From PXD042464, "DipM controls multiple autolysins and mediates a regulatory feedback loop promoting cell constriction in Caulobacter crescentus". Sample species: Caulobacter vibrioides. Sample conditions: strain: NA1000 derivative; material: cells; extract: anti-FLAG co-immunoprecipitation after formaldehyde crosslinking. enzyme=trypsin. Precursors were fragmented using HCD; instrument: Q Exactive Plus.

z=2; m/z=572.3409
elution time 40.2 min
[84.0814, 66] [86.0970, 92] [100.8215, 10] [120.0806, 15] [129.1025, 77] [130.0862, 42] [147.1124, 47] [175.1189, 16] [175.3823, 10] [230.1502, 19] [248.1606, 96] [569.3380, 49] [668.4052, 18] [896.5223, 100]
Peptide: RALLDVLDTK (confidence 90%)
Modified residues: none; Molecular formula: C50H90N14O16; Mass error: +1.2 ppm; Protein match: Trigger factor (tig, B8GX17); Taxon: Caulobacter vibrioides; Measured neutral mass: 1142.667 Da
Fragment assignments: 147.1124 = y1, 248.1606 = y2, 569.3380 = b5, 668.4052 = b6, 896.5223 = b8, 129.1025 = y1-H2O, 130.0862 = y1-NH3, 230.1502 = y2-H2O, 84.0814 = imm. K-NH3, 86.0970 = imm. L/I